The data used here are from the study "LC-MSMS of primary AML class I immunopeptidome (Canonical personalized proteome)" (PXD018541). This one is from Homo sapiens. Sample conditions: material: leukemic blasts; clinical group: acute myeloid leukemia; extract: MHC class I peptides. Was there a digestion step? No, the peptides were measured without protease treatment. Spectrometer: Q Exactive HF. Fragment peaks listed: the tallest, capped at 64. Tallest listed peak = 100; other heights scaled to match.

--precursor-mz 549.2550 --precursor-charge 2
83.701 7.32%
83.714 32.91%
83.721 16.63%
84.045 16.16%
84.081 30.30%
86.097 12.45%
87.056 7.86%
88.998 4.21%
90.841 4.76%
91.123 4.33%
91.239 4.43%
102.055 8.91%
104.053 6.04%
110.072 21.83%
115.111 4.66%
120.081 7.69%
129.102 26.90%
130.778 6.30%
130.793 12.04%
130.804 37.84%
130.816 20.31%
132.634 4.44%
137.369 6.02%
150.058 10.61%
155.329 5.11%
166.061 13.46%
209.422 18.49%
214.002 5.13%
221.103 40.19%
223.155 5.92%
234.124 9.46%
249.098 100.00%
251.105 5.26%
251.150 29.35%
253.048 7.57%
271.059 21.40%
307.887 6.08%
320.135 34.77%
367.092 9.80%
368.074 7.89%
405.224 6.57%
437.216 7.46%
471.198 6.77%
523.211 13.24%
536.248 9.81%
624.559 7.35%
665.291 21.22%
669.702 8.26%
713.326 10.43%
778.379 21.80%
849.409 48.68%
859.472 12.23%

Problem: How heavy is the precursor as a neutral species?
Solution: Neutral mass: 1096.495 Da; formula: (m/z − 1.00728) × 2.

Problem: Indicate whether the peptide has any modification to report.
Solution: Yes. To be listed: cyclisation to pyroglutamate on the N-terminus.

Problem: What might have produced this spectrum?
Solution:
#1 [Gln->pyro-Glu]-QHALERETM [99%]

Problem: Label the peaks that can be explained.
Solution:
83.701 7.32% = unassigned
83.714 32.91% = unassigned
83.721 16.63% = unassigned
84.045 16.16% = a1
84.081 30.30% = unassigned
86.097 12.45% = Imm-L/I
87.056 7.86% = unassigned
88.998 4.21% = unassigned
90.841 4.76% = unassigned
91.123 4.33% = unassigned
91.239 4.43% = unassigned
102.055 8.91% = Imm-E
104.053 6.04% = Imm-M
110.072 21.83% = Imm-H
115.111 4.66% = unassigned
120.081 7.69% = unassigned
129.102 26.90% = unassigned
130.778 6.30% = unassigned
130.793 12.04% = unassigned
130.804 37.84% = unassigned
130.816 20.31% = unassigned
132.634 4.44% = unassigned
137.369 6.02% = unassigned
150.058 10.61% = y1
155.329 5.11% = unassigned
166.061 13.46% = unassigned
209.422 18.49% = unassigned
214.002 5.13% = unassigned
221.103 40.19% = a2
223.155 5.92% = unassigned
234.124 9.46% = unassigned
249.098 100.00% = b2
251.105 5.26% = y2
251.150 29.35% = unassigned
253.048 7.57% = unassigned
271.059 21.40% = unassigned
307.887 6.08% = unassigned
320.135 34.77% = b3
367.092 9.80% = unassigned
368.074 7.89% = unassigned
405.224 6.57% = unassigned
437.216 7.46% = unassigned
471.198 6.77% = unassigned
523.211 13.24% = unassigned
536.248 9.81% = y4
624.559 7.35% = unassigned
665.291 21.22% = y5
669.702 8.26% = unassigned
713.326 10.43% = unassigned
778.379 21.80% = y6
849.409 48.68% = y7
859.472 12.23% = unassigned

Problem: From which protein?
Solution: tRNA wybutosine-synthesizing protein 3 homolog (TYW3, Q6IPR3), residues 193 to 201.

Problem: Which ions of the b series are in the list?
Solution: b2 and b3.